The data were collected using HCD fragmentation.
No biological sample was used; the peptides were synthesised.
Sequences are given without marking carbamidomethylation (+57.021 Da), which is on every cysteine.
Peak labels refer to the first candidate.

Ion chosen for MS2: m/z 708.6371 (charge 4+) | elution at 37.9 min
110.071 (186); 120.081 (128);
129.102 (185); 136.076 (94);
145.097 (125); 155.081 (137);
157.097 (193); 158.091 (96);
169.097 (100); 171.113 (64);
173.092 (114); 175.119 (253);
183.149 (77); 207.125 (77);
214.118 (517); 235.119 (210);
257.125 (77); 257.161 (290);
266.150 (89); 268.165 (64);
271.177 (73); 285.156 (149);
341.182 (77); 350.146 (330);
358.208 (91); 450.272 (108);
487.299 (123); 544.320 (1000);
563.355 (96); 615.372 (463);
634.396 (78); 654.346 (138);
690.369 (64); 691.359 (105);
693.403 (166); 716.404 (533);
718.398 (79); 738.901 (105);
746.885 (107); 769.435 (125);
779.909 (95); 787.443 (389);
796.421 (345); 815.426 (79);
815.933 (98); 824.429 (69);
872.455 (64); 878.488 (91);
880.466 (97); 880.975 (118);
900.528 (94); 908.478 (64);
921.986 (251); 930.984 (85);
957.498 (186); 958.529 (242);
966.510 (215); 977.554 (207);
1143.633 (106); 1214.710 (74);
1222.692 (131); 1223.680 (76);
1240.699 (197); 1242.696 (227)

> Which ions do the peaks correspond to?
544.320 [y5]; 716.404 [y7]; 214.118 [b3]; 787.443 [y8]; 796.421 [b16^2+]; 350.146 [internal PHD]; 257.161 [a4]; 175.119 [y1]; 921.986 [b19-H2O^2+]; 1242.696 [b13]; 966.510 [b20^2+]; 235.119 [internal PH]; 977.554 [b10]; 1240.699 [y13]; 157.097 [b2]; 957.498 [b20-H2O^2+]; 110.071 [immonium H]; 129.102 [a2]; 693.403 [internal PTPRLQ]; 285.156 [b4]; 155.081 [internal AT-H2O]; 1222.692 [y13-H2O]; 769.435 [y8-H2O]; 145.097 [internal AT-CO]; 487.299 [y4]; 880.975 [b18^2+ isotope]; 173.092 [internal AT]; 738.901 [b15^2+]; 169.097 [internal AP]; 880.466 [b18^2+]; 158.091 [y1-NH3]; 900.528 [y9]; 266.150 [internal PPA]; 930.984 [b19^2+]; 718.398 [b8-H2O]; 207.125 [internal PH-CO]; 257.125 [internal GAQ]; 341.182 [internal PATA]; 1223.680 [y13-NH3]; 271.177 [y2-NH3]

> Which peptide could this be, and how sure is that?
VGGAPTPRLQPPAPHDPATALATAGAQLR (confidence 99%)

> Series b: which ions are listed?
b2, b3, b4, b10, b13, b15, b16, b18, b19 and b20.

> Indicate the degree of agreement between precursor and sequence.
The calculated m/z is 708.6373, so the error is -0.3 ppm.

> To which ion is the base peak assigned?
At m/z 544.320 the ion is y5, which denotes the last 5 residues (GAQLR), charge 1+.